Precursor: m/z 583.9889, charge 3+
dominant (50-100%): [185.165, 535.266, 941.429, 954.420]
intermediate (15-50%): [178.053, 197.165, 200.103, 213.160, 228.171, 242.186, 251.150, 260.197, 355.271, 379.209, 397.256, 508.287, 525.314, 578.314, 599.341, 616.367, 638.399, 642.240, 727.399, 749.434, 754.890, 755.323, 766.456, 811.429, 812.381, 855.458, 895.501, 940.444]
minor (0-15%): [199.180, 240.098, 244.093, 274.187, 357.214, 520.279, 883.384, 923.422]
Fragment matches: 260.197 is y2, 638.399 is y5, 397.256 is y3, 895.501 is y7, 766.456 is y6, 355.271 is b3, 578.314 is p-NH3 3+, 525.314 is y4, 754.890 is y12 2+, 242.186 is b2, 727.399 is b6, 811.429 is y13 2+, 749.434 is y6-NH3, 599.341 is b5, 508.287 is y4-NH3, 855.458 is b7, 379.209 is internal IQH
Top hit: KLIQ[Deamidated]DQQEQIQHLK
Confidence: highly likely, 85%
Close rivals: KLIQDQ[Deamidated]QEQIQHLK, less likely, 10%
The doubt is over which residue is modified.
Mods: deamidation on Q4 | Elemental formula: C76H128N22O25 | Precursor mass error: +1.6 ppm | Bond coverage: 11 of 13 | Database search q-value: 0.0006 | From protein: DNA repair protein RAD50 (RAD50, Q92878) | Observed mass: 1748.945 Da | Residues the ladder does not order: Q4-D5, L13-K14

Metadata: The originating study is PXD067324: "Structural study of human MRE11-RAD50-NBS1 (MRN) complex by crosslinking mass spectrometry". Derived from Homo sapiens. Recorded for this sample: material: purified recombinant MRN complex with ATM and DNA; strain: Expi293F (expression host); treatment: BS3 crosslinking with 80 bp dsDNA, ATP and ATM; extract: in-gel trypsin digest. Cleaved with trypsin. The peptides were measured on Orbitrap Exploris 480. Peaks come from MaxQuant's processed lists, in which most multiply charged fragments are given as 1+.